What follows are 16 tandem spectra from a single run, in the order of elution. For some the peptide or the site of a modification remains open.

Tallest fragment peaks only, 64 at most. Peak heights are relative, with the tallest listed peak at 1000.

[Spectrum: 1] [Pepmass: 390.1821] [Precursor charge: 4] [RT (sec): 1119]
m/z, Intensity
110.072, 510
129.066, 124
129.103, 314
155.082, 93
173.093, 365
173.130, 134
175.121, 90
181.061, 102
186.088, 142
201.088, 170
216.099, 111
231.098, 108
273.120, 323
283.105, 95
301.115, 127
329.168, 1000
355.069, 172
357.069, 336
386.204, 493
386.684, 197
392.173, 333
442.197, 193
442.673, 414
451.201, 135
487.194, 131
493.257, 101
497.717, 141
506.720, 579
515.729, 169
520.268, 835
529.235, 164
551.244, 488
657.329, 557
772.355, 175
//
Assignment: LSQGAAEEDHGC(cam)RK 0.99
Modified residues: carbamidomethylation on C12; Matched intensity: 74%; Backbone bonds with an ion: 7 of 13
Fragment annotation: imm(H) at 110.072, int. GA at 129.066, y1-H2O at 129.103, int. AE-CO at 173.093, a2 at 173.130, int. QG at 186.088, int. AE at 201.088, int. SQ at 216.099, int. SQG at 273.120, y5^2+ at 329.168, b4 at 386.204, y6^2+ at 386.684, y7-H2O^2+ at 442.197, y7^2+ at 451.201, y8-H2O^2+ at 506.720, y8^2+ at 515.729, y4 at 520.268, y9^2+ at 551.244, b7 at 657.329, y6 at 772.355

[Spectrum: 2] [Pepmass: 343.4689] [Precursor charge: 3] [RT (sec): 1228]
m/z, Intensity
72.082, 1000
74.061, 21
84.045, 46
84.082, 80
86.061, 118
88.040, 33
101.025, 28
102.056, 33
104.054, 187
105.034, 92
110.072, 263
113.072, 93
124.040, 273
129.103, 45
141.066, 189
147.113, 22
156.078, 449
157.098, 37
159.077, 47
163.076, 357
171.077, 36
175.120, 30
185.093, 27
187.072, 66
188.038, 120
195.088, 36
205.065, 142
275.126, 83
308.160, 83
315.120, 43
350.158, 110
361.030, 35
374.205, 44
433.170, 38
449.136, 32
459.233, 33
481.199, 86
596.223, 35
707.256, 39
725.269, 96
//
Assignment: VGM(ox)EDMGHH 0.99
Modified residues: oxidation on M3; Matched intensity: 59%; Backbone bonds with an ion: 6 of 8
Fragment annotation: imm(V) at 72.082, imm(E-H2O) at 84.045, imm(D) at 88.040, imm(E) at 102.056, imm(M) at 104.054, imm(H) at 110.072, a2 at 129.103, y1 at 156.078, b2 at 157.098, int. GH at 195.088, int. GM(ox) at 205.065, y2-H2O at 275.126, y3 at 350.158, int. GM(ox)ED at 449.136, y4 at 481.199, y5 at 596.223, y6-H2O at 707.256, y6 at 725.269

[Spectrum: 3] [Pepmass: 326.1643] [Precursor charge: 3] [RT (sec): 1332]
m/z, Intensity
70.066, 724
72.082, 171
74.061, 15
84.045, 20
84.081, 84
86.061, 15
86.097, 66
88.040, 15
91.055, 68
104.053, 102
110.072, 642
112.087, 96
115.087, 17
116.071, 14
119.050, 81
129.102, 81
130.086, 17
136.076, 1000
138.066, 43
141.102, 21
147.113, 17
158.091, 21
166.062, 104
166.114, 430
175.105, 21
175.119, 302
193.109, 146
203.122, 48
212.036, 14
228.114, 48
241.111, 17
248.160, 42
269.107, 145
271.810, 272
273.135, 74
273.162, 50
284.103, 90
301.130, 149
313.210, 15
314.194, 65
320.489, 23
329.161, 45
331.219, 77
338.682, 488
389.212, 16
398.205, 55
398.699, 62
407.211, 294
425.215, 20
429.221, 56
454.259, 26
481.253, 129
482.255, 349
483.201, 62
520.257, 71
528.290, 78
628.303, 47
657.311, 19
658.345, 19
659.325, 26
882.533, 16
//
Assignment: YHMVDRR 0.99
Modified residues: none; Matched intensity: 65%; Backbone bonds with an ion: 5 of 6
Fragment annotation: imm(V) at 72.082, imm(D) at 88.040, imm(M) at 104.053, imm(H) at 110.072, imm(R-NH3) at 112.087, imm(Y) at 136.076, y1-NH3 at 158.091, y2^2+ at 166.114, y1 at 175.119, int. HM-CO at 241.111, int. HM at 269.107, y6^3+ at 271.810, a2 at 273.135, y4^2+ at 273.162, b2 at 301.130, y2-H2O at 313.210, y2-NH3 at 314.194, p-NH3^3+ at 320.489, y2 at 331.219, y5^2+ at 338.682, y6-H2O^2+ at 398.205, y6-NH3^2+ at 398.699, y6^2+ at 407.211, y3-NH3 at 429.221, int. HMVD at 483.201, y4-NH3 at 528.290, y5-H2O at 658.345, y5-NH3 at 659.325

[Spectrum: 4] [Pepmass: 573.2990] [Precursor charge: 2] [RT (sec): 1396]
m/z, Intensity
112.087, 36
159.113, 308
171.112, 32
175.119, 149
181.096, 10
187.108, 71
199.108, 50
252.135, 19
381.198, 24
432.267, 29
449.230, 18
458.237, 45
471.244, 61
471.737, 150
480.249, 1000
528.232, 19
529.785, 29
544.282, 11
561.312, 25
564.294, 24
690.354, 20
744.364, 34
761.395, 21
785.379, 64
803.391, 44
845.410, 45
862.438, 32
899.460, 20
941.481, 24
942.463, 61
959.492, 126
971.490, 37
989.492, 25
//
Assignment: SVPTAEETRR 0.99
Modified residues: none; Matched intensity: 90%; Backbone bonds with an ion: 8 of 9
Fragment annotation: imm(R-NH3) at 112.087, a2 at 159.113, int. PT-CO at 171.112, y1 at 175.119, int. PT-H2O at 181.096, b2 at 187.108, int. PT at 199.108, y6^2+ at 381.198, y3 at 432.267, y8-H2O^2+ at 471.244, y8-NH3^2+ at 471.737, y8^2+ at 480.249, int. PTAEE at 528.232, y9^2+ at 529.785, y4-NH3 at 544.282, y4 at 561.312, p-H2O^2+ at 564.294, y5 at 690.354, y6-NH3 at 744.364, y6 at 761.395, y7-NH3 at 845.410, y7 at 862.438, y8-H2O at 941.481, y8-NH3 at 942.463, y8 at 959.492

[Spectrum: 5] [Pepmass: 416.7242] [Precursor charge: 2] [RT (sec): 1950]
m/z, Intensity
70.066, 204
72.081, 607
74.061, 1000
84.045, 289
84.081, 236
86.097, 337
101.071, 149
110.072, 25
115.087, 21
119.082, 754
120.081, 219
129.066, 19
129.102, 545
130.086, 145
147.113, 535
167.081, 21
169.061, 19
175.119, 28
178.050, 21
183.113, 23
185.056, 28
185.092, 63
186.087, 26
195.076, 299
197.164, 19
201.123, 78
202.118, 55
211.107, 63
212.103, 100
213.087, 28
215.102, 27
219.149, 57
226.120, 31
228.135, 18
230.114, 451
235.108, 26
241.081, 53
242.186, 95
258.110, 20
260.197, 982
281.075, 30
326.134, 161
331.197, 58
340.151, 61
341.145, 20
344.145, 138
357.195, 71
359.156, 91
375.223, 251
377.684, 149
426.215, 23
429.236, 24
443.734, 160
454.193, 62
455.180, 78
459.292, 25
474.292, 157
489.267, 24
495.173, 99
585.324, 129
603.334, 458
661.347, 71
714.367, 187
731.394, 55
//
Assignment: TQEVDLK 0.99
Modified residues: none; Matched intensity: 71%; Backbone bonds with an ion: 6 of 6
Fragment annotation: imm(V) at 72.081, a1 at 74.061, imm(E-H2O) at 84.045, imm(K-NH3) at 84.081, imm(L/I) at 86.097, imm(Q) at 101.071, y1-H2O at 129.102, y1-NH3 at 130.086, y1 at 147.113, a2 at 202.118, b2-H2O at 212.103, b2-NH3 at 213.087, int. VD at 215.102, b2 at 230.114, y2-H2O at 242.186, int. QE at 258.110, y2 at 260.197, int. EVD-H2O at 326.134, b3-H2O at 341.145, int. EVD at 344.145, y6-H2O^2+ at 357.195, b3 at 359.156, y3 at 375.223, y4 at 474.292, y5-H2O at 585.324, y5 at 603.334, y6-NH3 at 714.367, y6 at 731.394

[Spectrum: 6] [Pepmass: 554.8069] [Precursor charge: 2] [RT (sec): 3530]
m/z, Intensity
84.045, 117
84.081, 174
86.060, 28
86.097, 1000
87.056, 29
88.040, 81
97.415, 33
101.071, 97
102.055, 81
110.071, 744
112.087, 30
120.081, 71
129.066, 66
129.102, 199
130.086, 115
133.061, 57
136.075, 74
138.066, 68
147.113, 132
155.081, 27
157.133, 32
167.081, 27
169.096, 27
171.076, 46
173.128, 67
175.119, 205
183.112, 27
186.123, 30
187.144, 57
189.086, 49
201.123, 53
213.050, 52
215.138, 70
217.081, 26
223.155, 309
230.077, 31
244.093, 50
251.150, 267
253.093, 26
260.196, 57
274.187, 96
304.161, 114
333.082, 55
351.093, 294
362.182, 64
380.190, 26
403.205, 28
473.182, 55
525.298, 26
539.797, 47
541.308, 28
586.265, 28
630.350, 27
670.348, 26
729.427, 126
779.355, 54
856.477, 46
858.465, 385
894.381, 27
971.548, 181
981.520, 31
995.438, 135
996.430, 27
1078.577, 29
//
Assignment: HLEVQVEVR 0.99
Modified residues: none; Matched intensity: 58%; Backbone bonds with an ion: 7 of 8
Fragment annotation: imm(E-H2O) at 84.045, imm(L/I) at 86.097, imm(Q) at 101.071, imm(E) at 102.055, imm(H) at 110.071, imm(R-NH3) at 112.087, y1 at 175.119, a2 at 223.155, b2 at 251.150, y2 at 274.187, b5^2+ at 304.161, b3-H2O at 362.182, b3 at 380.190, y5 at 630.350, y6 at 729.427, y7 at 858.465, y8 at 971.548

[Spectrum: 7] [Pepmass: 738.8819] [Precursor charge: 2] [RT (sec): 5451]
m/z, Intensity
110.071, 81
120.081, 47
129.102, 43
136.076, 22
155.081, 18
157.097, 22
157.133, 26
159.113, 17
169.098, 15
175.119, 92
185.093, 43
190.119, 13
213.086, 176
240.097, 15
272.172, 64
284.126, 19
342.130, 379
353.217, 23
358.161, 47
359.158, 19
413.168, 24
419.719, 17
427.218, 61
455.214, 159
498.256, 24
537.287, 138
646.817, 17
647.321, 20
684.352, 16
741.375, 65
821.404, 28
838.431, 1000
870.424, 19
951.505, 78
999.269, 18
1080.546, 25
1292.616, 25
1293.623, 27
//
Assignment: LAPDELPGFPQHR 0.99
Modified residues: none; Matched intensity: 86%; Backbone bonds with an ion: 8 of 12
Fragment annotation: imm(H) at 110.071, imm(F) at 120.081, int. PG at 155.081, a2 at 157.133, int. AP at 169.098, y1 at 175.119, int. PD-CO at 185.093, int. PD at 213.086, int. PDE at 342.130, int. DEL at 358.161, y7^2+ at 419.719, int. PDEL at 455.214, y4 at 537.287, y11^2+ at 646.817, y11^2+ M+1 at 647.321, y5 at 684.352, y6 at 741.375, y7-NH3 at 821.404, y7 at 838.431, y8 at 951.505, y9 at 1080.546, y11 at 1292.616, y11 M+1 at 1293.623

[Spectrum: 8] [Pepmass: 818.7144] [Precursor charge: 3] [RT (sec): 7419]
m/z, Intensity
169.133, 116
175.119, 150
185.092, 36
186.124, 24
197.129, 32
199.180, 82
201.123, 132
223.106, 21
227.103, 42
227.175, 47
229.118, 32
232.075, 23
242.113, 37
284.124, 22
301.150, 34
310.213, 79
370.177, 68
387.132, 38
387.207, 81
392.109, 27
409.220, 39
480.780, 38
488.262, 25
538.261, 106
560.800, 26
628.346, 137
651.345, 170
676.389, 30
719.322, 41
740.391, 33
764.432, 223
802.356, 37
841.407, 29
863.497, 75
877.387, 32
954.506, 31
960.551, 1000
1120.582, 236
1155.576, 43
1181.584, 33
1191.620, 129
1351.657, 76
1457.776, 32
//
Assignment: ILC(cam)TC(cam)ATGPEC(cam)AC(cam)PVLLEYAR 0.99
Modified residues: carbamidomethylation on C3, carbamidomethylation on C5, carbamidomethylation on C11 and carbamidomethylation on C13; Matched intensity: 79%; Backbone bonds with an ion: 14 of 20
Fragment annotation: int. PV-CO at 169.133, y1 at 175.119, int. PV at 197.129, a2 at 199.180, int. PE at 227.103, b2 at 227.175, int. C(cam)A at 232.075, int. GPE at 284.124, int. PVL at 310.213, int. PEC(cam) at 387.132, b3 at 387.207, int. C(cam)AC(cam) at 392.109, y3 at 409.220, y8^2+ at 480.780, y4 at 538.261, y9^2+ at 560.800, y5 at 651.345, b6 at 719.322, y6 at 764.432, b7-H2O at 802.356, y7 at 863.497, b8 at 877.387, y8 at 960.551, y9 at 1120.582, y10 at 1191.620, y11 at 1351.657

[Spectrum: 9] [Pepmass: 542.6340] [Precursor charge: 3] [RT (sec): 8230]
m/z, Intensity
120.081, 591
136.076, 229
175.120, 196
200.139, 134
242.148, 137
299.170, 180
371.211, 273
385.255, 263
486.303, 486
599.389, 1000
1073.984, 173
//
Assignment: NAIQSVEADVLTPIR 0.90
Modified residues: none; Matched intensity: 62%; Backbone bonds with an ion: 5 of 14
Fragment annotation: y1 at 175.120, int. IQ at 242.148, b3 at 299.170, y3 at 385.255, y4 at 486.303, y5 at 599.389

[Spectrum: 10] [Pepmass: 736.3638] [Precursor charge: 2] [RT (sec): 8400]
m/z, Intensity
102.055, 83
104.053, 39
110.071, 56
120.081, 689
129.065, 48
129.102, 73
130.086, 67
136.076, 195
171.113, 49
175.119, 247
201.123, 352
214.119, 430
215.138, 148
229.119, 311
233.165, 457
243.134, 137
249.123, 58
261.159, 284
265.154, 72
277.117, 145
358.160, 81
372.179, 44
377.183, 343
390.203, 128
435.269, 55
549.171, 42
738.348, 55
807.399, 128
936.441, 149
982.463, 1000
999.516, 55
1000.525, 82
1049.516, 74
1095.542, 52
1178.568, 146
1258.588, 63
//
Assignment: VNYLPFTEAFDR 0.90
Modified residues: none; Matched intensity: 49%; Backbone bonds with an ion: 5 of 11
Fragment annotation: imm(E) at 102.055, imm(F) at 120.081, imm(Y) at 136.076, y1 at 175.119, b2 at 214.119, int. FT at 249.123, b3 at 377.183, y6 at 738.348, y8 at 982.463, y9 at 1095.542

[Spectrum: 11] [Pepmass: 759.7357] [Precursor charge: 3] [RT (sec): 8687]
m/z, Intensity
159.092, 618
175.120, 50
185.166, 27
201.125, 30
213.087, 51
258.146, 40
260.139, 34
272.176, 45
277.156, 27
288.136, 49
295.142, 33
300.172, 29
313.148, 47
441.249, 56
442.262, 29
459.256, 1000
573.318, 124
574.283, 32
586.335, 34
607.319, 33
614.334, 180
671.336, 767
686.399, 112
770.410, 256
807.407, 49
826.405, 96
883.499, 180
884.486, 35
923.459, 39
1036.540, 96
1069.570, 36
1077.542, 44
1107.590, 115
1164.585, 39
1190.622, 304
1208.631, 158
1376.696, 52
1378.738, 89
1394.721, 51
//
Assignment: LYSLHPDPIATWLVPDPSQK 0.99
Modified residues: none; Matched intensity: 88%; Backbone bonds with an ion: 12 of 19
Fragment annotation: imm(W) at 159.092, int. SL at 201.125, int. PD at 213.087, y2-NH3 at 258.146, int. TW-CO at 260.139, int. WL-CO at 272.176, b2 at 277.156, int. TW at 288.136, int. PSQ-H2O at 295.142, int. WL at 300.172, int. PSQ at 313.148, y4-H2O at 441.249, y4 at 459.256, y5 at 574.283, a5 at 586.335, b5 at 614.334, y6 at 671.336, y7 at 770.410, b7 at 826.405, y8 at 883.499, b8 at 923.459, b9 at 1036.540, y9 at 1069.570, b10 at 1107.590, b11-H2O at 1190.622, b11 at 1208.631, b12-H2O at 1376.696, b12 at 1394.721

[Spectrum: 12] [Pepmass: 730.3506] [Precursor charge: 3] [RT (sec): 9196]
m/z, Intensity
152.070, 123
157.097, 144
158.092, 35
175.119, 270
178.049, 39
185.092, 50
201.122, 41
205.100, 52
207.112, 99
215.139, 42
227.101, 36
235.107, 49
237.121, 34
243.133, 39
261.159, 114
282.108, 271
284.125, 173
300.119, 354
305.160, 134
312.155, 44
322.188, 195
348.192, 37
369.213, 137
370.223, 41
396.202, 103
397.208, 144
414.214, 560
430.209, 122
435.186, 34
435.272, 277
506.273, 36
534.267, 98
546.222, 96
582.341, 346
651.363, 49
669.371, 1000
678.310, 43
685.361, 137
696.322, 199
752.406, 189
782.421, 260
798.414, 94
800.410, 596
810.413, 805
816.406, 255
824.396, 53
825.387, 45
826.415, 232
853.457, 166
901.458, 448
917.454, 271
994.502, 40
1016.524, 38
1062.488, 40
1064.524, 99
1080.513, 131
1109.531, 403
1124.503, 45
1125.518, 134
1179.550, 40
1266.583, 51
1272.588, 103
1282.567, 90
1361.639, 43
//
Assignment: YLHPEGLPSDYTM(ox)SFLFR 0.98
Modified residues: oxidation on M13; Matched intensity: 69%; Backbone bonds with an ion: 12 of 17
Fragment annotation: int. PS-CO at 157.097, y1-NH3 at 158.092, y1 at 175.119, int. PS at 185.092, int. SF-CO at 207.112, int. PE at 227.101, int. SF at 235.107, int. FL at 261.159, int. PSD-H2O at 282.108, int. PEG at 284.125, int. PSD at 300.119, y2-NH3 at 305.160, y2 at 322.188, int. SFL at 348.192, b3-H2O at 396.202, int. PEGL at 397.208, b3 at 414.214, y3 at 435.272, y4 at 582.341, y5-H2O at 651.363, y5 at 669.371, b12-H2O^2+ at 678.310, y6-CH4SO at 752.406, a7 at 782.421, b7 at 810.413, y6 at 816.406, y7-CH4SO at 853.457, y7 at 917.454, b9 at 994.502, y8-CH4SO at 1016.524, y8 at 1080.513, b10 at 1109.531, b11 at 1272.588, y10 at 1282.567

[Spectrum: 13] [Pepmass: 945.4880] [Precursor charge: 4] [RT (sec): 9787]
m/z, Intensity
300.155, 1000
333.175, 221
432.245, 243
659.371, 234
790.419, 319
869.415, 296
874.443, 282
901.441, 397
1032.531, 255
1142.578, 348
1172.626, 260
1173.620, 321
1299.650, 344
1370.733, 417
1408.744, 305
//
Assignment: AIDVPGQVQVYELQPSNLEAEQPLQEIMGAVVADK 0.60
Fragment annotation: b3 at 300.155, y3 at 333.175, y4 at 432.245, y7 at 659.371, y8 at 790.419, y10 at 1032.531, y11-H2O at 1142.578, b12 at 1299.650, y13 at 1370.733

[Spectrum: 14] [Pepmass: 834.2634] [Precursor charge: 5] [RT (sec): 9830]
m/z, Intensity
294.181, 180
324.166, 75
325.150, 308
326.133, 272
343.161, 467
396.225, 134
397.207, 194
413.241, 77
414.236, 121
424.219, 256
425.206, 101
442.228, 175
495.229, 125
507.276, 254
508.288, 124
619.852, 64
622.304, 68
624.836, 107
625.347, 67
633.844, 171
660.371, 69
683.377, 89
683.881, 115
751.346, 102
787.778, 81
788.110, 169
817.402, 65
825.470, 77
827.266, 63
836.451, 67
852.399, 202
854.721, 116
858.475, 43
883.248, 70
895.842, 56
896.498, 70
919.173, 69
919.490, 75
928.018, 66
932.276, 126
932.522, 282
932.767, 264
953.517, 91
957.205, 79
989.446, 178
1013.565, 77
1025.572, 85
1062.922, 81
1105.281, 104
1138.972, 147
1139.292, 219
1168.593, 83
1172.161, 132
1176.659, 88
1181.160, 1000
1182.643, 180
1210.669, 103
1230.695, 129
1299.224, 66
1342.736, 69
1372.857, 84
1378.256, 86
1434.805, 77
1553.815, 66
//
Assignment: QVDVPTLTGAFGILASHVPTLQVLRPGLVVVHTEDGTTTK 0.90
Modified residues: none; Matched intensity: 60%; Backbone bonds with an ion: 19 of 39
Fragment annotation: int. SHV at 324.166, b3-H2O at 325.150, b3-NH3 at 326.133, b3 at 343.161, int. PTLT at 413.241, a4 at 414.236, b4-H2O at 424.219, b4-NH3 at 425.206, b4 at 442.228, y9^2+ at 495.229, y5 at 507.276, y6 at 622.304, y7 at 751.346, y22^3+ at 787.778, y22^3+ M+1 at 788.110, b8-H2O at 836.451, y8 at 852.399, y26^3+ at 919.173, y9 at 989.446, y29^3+ at 1013.565, y19^2+ at 1025.572, y32^3+ at 1105.281, y33^3+ at 1138.972, b12-H2O at 1168.593, y22-H2O^2+ at 1172.161, y34^3+ at 1176.659, y22^2+ at 1181.160, y23^2+ at 1230.695, y24^2+ at 1299.224, y25^2+ at 1342.736, y26^2+ at 1378.256, y27^2+ at 1434.805, y15 at 1553.815

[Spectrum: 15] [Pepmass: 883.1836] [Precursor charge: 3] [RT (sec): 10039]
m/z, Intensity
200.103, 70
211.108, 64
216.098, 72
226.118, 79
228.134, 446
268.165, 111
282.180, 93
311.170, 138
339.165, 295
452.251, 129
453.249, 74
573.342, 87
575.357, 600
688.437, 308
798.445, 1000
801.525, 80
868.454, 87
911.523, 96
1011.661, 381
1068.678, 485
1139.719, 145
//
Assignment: VQIENGLNLQALSQAGPLILPALFK 0.90
Modified residues: none; Matched intensity: 65%; Backbone bonds with an ion: 8 of 24
Fragment annotation: int. QA at 200.103, b2-NH3 at 211.108, int. SQ at 216.098, int. AGP at 226.118, b2 at 228.134, int. GPL at 268.165, int. LPA at 282.180, b4-H2O at 452.251, y5 at 575.357, y6 at 688.437, y7 at 801.525, b8 at 868.454, y9 at 1011.661, y10 at 1068.678, y11 at 1139.719

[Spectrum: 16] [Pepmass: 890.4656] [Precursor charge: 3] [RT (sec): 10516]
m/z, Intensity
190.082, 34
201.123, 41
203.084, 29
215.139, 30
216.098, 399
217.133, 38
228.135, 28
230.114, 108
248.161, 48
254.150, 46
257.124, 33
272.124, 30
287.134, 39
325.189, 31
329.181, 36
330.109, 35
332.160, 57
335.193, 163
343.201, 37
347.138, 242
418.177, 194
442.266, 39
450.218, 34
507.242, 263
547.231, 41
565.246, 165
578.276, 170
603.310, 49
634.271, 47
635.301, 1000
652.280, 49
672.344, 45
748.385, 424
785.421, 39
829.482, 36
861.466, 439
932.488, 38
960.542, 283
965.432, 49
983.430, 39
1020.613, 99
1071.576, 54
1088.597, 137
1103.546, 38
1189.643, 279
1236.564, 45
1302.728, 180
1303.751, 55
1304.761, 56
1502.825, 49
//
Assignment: TNMAFSPFSIASLLTQVLLGAGDSTK 0.99
Modified residues: none; Matched intensity: 88%; Backbone bonds with an ion: 18 of 25
Fragment annotation: int. SI at 201.123, int. MA at 203.084, int. LT at 215.139, b2 at 216.098, int. QV at 228.135, int. TQ at 230.114, y2 at 248.161, int. LTQ-H2O at 325.189, int. TQV at 329.181, b3-NH3 at 330.109, int. FSP at 332.160, y3 at 335.193, int. LTQ at 343.201, b3 at 347.138, b4 at 418.177, int. LTQV at 442.266, y4 at 450.218, y5 at 507.242, b5-H2O at 547.231, b5 at 565.246, y6 at 578.276, int. PFSIAS at 603.310, b6-H2O at 634.271, y7 at 635.301, b6 at 652.280, y8 at 748.385, y9 at 861.466, y10 at 960.542, b9 at 983.430, y11-NH3 at 1071.576, y11 at 1088.597, y12 at 1189.643, b12-H2O at 1236.564, y13 at 1302.728

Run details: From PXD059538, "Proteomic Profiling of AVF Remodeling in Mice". The sample originates from Mus musculus. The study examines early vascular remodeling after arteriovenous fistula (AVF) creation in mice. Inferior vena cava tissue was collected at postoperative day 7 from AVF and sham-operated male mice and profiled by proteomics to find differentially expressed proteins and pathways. The protease here was trypsin. Data were collected on Q Exactive HF.